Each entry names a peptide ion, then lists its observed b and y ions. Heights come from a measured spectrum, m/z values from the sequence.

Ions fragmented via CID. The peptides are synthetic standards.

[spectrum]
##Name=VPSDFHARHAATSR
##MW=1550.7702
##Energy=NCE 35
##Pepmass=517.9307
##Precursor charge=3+
175.119 / 1 <y1+>
182.103 / 1 <y3++>
197.128 / 4 <b2+>
253.140 / 1 <y5++>
262.151 / 3 <y2+>
284.160 / 1 <b3+>
321.670 / 2 <y6++>
342.161 / 1 <b6++>
363.199 / 1 <y3+>
399.187 / 6 <b4+>
399.720 / 4 <y7++>
434.236 / 5 <y4+>
435.239 / 9 <y8++>
503.768 / 19 <y9++>
524.260 / 1 <b9++>
546.256 / 4 <b5+>
559.778 / 3 <b10++>
577.302 / 16 <y10++>
595.297 / 3 <b11++>
634.816 / 7 <y11++>
642.332 / 5 <y6+>
645.821 / 2 <b12++>
678.332 / 100 <y12++>
683.315 / 7 <b6+>
689.337 / 3 <b13++>
726.858 / 75 <y13++>
754.352 / 1 <b7+>
798.433 / 1 <y7+>
910.453 / 1 <b8+>
1047.512 / 1 <b9+>
1118.549 / 1 <b10+>
1268.624 / 1 <y11+>
1290.634 / 1 <b12+>

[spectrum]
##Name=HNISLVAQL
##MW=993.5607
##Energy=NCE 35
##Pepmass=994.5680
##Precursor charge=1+
331.198 / 1 <y3+>
365.193 / 8 <b3+>
430.266 / 1 <y4+>
452.225 / 4 <b4+>
543.350 / 1 <y5+>
565.309 / 19 <b5+>
630.382 / 3 <y6+>
664.378 / 74 <b6+>
735.415 / 65 <b7+>
743.466 / 4 <y7+>
857.509 / 2 <y8+>
863.473 / 100 <b8+>

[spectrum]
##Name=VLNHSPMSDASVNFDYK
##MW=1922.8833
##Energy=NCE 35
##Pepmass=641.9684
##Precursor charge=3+
213.105 / 2 <y3++>
213.160 / 2 <b2+>
232.634 / 1 <b4++>
276.150 / 1 <b5++>
310.176 / 26 <y2+>
324.677 / 1 <b6++>
327.203 / 2 <b3+>
343.661 / 6 <y5++>
390.197 / 5 <b7++>
393.195 / 7 <y6++>
425.203 / 9 <y3+>
433.713 / 6 <b8++>
436.711 / 8 <y7++>
464.262 / 3 <b4+>
472.230 / 13 <y8++>
491.227 / 40 <b9++>
526.745 / 79 <b10++>
529.743 / 8 <y9++>
551.294 / 6 <b5+>
570.261 / 31 <b11++>
572.271 / 24 <y4+>
573.259 / 13 <y10++>
619.795 / 22 <b12++>
648.346 / 1 <b6+>
676.817 / 16 <b13++>
686.314 / 100 <y5+>
687.306 / 45 <y12++>
730.822 / 1 <y13++>
750.351 / 6 <b14++>
779.387 / 19 <b7+>
785.383 / 58 <y6+>
799.351 / 16 <y14++>
807.865 / 29 <b15++>
856.373 / 8 <y15++>
866.419 / 12 <b8+>
872.415 / 93 <y7+>
889.396 / 11 <b16++>
912.915 / 2 <y16++>
943.452 / 15 <y8+>
981.446 / 9 <b9+>
1052.483 / 10 <b10+>
1058.479 / 7 <y9+>
1139.515 / 4 <b11+>
1145.511 / 5 <y10+>
1238.583 / 2 <b12+>